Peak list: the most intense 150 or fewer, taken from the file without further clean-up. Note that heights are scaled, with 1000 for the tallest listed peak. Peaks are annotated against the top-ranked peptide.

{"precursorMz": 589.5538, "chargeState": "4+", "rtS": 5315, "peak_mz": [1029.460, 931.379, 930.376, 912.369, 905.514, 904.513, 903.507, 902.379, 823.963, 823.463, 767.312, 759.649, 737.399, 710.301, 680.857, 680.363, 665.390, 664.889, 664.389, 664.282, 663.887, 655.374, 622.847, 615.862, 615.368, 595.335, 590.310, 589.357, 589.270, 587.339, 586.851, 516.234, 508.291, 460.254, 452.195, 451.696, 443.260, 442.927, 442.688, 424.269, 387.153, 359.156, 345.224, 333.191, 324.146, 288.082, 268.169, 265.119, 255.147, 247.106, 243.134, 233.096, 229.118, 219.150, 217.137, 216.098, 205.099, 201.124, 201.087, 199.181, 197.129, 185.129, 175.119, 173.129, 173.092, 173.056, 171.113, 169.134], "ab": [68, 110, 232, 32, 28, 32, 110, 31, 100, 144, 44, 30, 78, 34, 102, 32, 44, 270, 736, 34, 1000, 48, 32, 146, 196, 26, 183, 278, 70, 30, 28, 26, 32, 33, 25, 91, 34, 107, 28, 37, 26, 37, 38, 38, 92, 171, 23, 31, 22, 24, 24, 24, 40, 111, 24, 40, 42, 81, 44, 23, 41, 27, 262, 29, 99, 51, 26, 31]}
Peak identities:
663.887: y12++
664.389: y12++ M+1
664.889: y12++ M+2
175.119: y1+
930.376: b8+
615.368: y11++
288.082: b3+
823.463: y15++
931.379: b8+ M+1
903.507: y8+
442.927: y12+++
823.963: y15++ M+1
324.146: internal-WH
173.056: b2+
655.374: y12-NH3++
767.312: b7+
665.390: y12++ M+3
197.129: internal-VP
345.224: y3+
359.156: a4+
424.269: internal-PGLR
443.260: y12+++ M+1
508.291: y4+
904.513: y8+ M+1
912.369: b8-H2O+
169.134: internal-VP-CO
902.379: a8+
586.851: y10++
905.514: y8+ M+2
171.113: internal-GL
387.153: b4+
Best candidate: DGDVWHGYVPGLRPGQLYGLR
Probability correct: 0.99
Formula: C108H159N31O29; Error: -2.5 ppm; Bond coverage: 13 of 20; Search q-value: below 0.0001; Protein's organism: Paracoccus denitrificans

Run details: The sample was sourced from Paracoccus denitrificans PD1222. The sample: strain: PD1222; material: cells; time: mid-exponential phase; extract: SDS lysate, tryptic peptides (SP3). Digestion protease: trypsin. Instrument used: Q Exactive.